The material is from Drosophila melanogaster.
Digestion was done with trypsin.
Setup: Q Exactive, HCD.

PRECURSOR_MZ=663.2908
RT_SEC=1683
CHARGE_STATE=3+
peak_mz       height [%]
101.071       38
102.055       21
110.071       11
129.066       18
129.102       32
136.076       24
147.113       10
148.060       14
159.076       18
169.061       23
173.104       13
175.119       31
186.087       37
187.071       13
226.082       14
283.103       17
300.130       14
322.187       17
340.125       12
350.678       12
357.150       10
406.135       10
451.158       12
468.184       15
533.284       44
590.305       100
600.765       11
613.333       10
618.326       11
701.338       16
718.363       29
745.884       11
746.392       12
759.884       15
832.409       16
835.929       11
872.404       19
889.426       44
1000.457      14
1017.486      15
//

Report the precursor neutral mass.
Result 1986.851 Da; calc: (m/z − 1.00728) × 3.

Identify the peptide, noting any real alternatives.
GQGNQGDQGEQGNQGPNFR
Chance of being right: 99%

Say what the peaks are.
101.071: imm(Q), 102.055: imm(E), 159.076: int GE-CO, 169.061: b2-NH3, 175.119: y1, 186.087: b2, 187.071: int GE, 226.082: b3-NH3, 300.130: int QGN, 322.187: y2, 340.125: b4-NH3, 357.150: b4, 468.184: b5-NH3, 533.284: y4, 590.305: y5, 701.338: y6-NH3, 718.363: y6, 832.409: y7, 872.404: y8-NH3, 889.426: y8, 1000.457: y9-NH3, 1017.486: y9

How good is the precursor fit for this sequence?
Theory gives m/z 663.2916; the error is then -1.1 ppm.

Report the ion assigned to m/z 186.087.
m/z 186.087 is assigned as b2, that is, the first 2 residues (GQ), charge 1+.

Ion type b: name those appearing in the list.
b2 and b4.

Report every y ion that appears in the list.
y1, y2, y4, y5, y6, y7, y8 and y9.